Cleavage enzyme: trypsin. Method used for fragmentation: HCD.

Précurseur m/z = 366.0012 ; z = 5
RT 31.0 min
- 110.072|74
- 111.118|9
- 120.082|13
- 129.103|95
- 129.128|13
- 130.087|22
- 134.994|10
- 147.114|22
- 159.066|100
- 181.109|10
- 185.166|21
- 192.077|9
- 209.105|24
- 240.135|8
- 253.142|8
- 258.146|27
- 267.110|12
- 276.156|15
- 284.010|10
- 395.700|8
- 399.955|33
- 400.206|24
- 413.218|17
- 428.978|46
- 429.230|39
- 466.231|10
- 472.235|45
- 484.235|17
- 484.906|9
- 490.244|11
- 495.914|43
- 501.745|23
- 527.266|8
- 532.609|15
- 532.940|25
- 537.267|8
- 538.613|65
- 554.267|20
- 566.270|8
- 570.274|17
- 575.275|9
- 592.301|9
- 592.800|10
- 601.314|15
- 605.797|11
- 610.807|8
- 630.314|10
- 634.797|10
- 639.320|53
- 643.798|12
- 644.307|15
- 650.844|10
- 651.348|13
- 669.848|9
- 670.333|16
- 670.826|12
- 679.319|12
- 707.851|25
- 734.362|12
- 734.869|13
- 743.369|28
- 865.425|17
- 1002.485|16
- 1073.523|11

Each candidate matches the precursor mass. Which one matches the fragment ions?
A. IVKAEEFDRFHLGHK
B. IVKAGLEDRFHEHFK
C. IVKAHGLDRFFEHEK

The answer is C. The number of matched b and y ions is 6 for A, 6 for B and 11 for C.

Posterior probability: 0.99
Marked peaks: {"129.10": "y1-H2O", "110.07": "imm(H)", "538.61": "y13+++", "639.32": "y10++", "472.24": "y11+++", "495.91": "y12+++", "743.37": "y12++", "258.15": "y2-H2O", "707.85": "y11++", "147.11": "y1", "130.09": "y1-NH3", "185.17": "a2", "554.27": "y8++", "413.22": "y3", "276.16": "y2", "120.08": "imm(F)", "734.87": "y12-H2O++ M+1", "734.36": "y12-H2O++", "630.31": "y10-H2O++", "610.81": "y9++"}